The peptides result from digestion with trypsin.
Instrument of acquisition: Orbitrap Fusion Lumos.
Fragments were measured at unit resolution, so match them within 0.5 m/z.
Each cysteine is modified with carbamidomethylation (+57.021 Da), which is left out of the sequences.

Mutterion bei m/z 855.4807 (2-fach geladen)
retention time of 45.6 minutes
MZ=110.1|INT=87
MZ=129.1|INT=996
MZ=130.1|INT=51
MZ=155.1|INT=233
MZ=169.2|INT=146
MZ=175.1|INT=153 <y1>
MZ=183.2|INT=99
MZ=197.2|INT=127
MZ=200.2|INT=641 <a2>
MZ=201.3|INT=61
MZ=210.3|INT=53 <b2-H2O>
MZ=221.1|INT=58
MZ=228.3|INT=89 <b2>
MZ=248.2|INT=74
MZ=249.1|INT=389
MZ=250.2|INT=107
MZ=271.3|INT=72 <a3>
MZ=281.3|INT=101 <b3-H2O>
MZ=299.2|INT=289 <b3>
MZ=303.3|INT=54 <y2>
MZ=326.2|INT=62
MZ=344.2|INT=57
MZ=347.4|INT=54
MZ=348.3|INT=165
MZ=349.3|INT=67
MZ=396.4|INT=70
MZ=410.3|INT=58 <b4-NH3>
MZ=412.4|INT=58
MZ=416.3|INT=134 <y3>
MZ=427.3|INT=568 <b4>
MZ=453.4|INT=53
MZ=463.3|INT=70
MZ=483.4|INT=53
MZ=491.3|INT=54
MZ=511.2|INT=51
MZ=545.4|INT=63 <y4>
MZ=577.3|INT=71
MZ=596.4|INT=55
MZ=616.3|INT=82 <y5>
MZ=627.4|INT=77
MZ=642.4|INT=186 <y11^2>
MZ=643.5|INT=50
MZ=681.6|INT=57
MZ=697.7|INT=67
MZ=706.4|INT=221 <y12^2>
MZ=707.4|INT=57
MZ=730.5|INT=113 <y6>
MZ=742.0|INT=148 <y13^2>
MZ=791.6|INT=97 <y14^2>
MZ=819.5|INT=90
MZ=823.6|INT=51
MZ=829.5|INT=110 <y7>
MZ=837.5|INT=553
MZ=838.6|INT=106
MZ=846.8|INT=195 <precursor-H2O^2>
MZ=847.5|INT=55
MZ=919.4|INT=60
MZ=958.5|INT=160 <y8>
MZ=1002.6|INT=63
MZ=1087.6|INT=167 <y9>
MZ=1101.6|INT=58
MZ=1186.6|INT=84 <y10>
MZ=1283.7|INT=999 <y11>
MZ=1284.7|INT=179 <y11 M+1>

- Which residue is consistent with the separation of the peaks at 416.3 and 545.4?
  The difference is 129.1, which corresponds to glutamate (E), residue mass 129.0.

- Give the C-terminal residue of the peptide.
  Arginine, written R.

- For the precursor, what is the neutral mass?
  Neutral mass: 1708.947 Da; formula: (m/z − 1.00728) × 2.

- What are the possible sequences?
  KVAKPVEEVNAEIQR
Assignment confidence: 0.99
Alternative assignments: n/a

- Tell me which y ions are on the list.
  y1, y2, y3, y4, y5, y6, y7, y8, y9, y10, y11, y12, y13 and y14.

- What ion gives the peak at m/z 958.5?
  m/z 958.5 is labelled y8, which refers to the last 8 residues (EVNAEIQR), charge 1+.

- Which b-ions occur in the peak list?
  b2, b3 and b4.

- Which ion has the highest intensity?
  m/z 1283.7, ion y11, the last 11 residues (PVEEVNAEIQR), charge 1+.